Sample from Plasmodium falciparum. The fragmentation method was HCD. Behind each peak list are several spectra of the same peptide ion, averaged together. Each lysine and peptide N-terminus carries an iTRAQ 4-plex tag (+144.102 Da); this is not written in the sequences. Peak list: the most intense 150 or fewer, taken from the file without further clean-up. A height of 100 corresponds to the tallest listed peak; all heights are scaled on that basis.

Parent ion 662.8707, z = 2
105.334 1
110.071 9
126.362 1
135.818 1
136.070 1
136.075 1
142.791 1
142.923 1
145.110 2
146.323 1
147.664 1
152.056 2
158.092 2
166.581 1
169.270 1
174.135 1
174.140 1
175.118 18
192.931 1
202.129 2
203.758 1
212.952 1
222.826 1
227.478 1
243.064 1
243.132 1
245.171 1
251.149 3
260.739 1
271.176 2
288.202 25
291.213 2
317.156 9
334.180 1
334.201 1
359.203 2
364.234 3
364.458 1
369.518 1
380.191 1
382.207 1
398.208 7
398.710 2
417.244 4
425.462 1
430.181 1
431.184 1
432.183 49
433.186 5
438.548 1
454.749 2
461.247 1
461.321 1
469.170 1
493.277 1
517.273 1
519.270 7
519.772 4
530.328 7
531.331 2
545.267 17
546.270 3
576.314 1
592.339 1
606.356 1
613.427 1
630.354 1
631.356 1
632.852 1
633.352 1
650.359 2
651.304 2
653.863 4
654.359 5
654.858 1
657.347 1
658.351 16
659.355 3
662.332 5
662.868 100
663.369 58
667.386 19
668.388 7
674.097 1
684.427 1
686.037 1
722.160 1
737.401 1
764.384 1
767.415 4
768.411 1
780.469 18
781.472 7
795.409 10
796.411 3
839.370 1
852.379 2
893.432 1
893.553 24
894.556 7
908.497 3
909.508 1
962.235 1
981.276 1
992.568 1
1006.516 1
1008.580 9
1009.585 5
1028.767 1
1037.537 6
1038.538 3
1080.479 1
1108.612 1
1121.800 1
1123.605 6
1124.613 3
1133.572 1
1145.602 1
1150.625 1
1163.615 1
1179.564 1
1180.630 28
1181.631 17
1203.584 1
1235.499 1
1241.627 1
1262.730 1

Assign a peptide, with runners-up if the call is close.
GDDILHIELR - secure

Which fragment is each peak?
ion	m/z
immonium H	110.071
whole tag	145.110
y1-17	158.092
a1	174.135
y1	175.118
b1	202.129
IE internal	243.132
LH internal	251.149
y2-17	271.176
y2	288.202
b2	317.156
ILH internal	364.234
HIE internal	380.191
b6(2+)	398.208
b6(2+) isotope	398.710
y3	417.244
b3	432.183
b3 isotope	433.186
b7(2+)	454.749
LHIE internal	493.277
a4	517.273
b8(2+)	519.270
b8(2+) isotope	519.772
y4	530.328
y4 isotope	531.331
b4	545.267
b4 isotope	546.270
a5	630.354
y5-17	650.359
precursor-18(2+)	653.863
precursor-17(2+)	654.359
precursor-17(2+) isotope	654.858
b5	658.351
b5 isotope	659.355
precursor(2+)	662.868
precursor(2+) isotope	663.369
y5	667.386
y5 isotope	668.388
a6	767.415
a6 isotope	768.411
y6	780.469
y6 isotope	781.472
b6	795.409
b6 isotope	796.411
y7	893.553
y7 isotope	894.556
b7	908.497
b7 isotope	909.508
y8	1008.580
y8 isotope	1009.585
b8	1037.537
b8 isotope	1038.538
y9	1123.605
y9 isotope	1124.613
b9	1150.625